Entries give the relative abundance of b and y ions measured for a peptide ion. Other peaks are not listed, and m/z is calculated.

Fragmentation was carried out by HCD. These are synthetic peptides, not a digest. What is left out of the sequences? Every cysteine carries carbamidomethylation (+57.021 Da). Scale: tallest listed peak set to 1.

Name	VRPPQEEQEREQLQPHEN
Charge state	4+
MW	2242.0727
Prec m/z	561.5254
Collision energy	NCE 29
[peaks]
256.177 (0.540) [b2]
289.674 (0.280) [b5²⁺]
353.230 (0.270) [b3]
354.195 (0.160) [b6²⁺]
399.162 (0.130) [y3]
496.215 (1.000) [y4]
575.784 (0.070) [y9²⁺]
578.341 (0.290) [b5]
624.274 (0.090) [y5]
630.957 (0.070) [y15³⁺]
640.305 (0.190) [y10²⁺]
663.308 (0.350) [y16³⁺]
704.334 (0.500) [y11²⁺]
707.383 (0.170) [b6]
715.342 (0.120) [y17³⁺]
737.358 (0.100) [y6]
753.868 (0.380) [b12²⁺]
768.856 (0.370) [y12²⁺]
810.410 (0.260) [b13²⁺]
833.377 (0.500) [y13²⁺]

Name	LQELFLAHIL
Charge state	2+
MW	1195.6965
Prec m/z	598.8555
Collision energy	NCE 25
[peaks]
132.102 (0.030) [y1]
242.150 (0.790) [b2]
245.186 (0.050) [y2]
371.193 (0.340) [b3]
382.245 (0.160) [y3]
453.282 (0.160) [y4]
476.766 (0.050) [b8²⁺]
484.277 (0.110) [b4]
533.308 (0.280) [b9²⁺]
542.313 (0.150) [y9²⁺]
566.366 (0.190) [y5]
631.345 (0.050) [b5]
713.434 (0.350) [y6]
744.429 (0.040) [b6]
826.519 (0.290) [y7]
952.525 (0.040) [b8]
955.561 (1.000) [y8]

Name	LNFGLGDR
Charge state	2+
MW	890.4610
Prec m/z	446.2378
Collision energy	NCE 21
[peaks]
175.119 (0.040) [y1]
228.134 (0.780) [b2]
290.146 (0.020) [y2]
332.674 (0.110) [y6²⁺]
347.167 (0.430) [y3]
375.203 (0.110) [b3]
389.696 (0.060) [y7²⁺]
432.224 (0.040) [b4]
460.251 (0.200) [y4]
517.273 (0.580) [y5]
545.308 (0.020) [b5]
664.341 (1.000) [y6]
778.384 (0.210) [y7]

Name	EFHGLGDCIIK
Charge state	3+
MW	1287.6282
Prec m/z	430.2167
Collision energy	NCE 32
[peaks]
147.113 (1.000) [y1]
187.144 (0.020) [y3²⁺]
260.197 (0.840) [y2]
267.159 (0.070) [y4²⁺]
324.673 (0.020) [y5²⁺]
353.184 (0.010) [y6²⁺]
373.281 (0.260) [y3]
414.177 (0.070) [b3]
471.199 (0.090) [b4]
506.766 (0.040) [y9²⁺]
533.312 (0.380) [y4]
584.283 (0.030) [b5]
641.304 (0.020) [b6]
648.339 (0.170) [y5]
705.360 (0.190) [y6]
756.331 (0.060) [b7]
875.466 (0.040) [y8]
916.362 (0.020) [b8]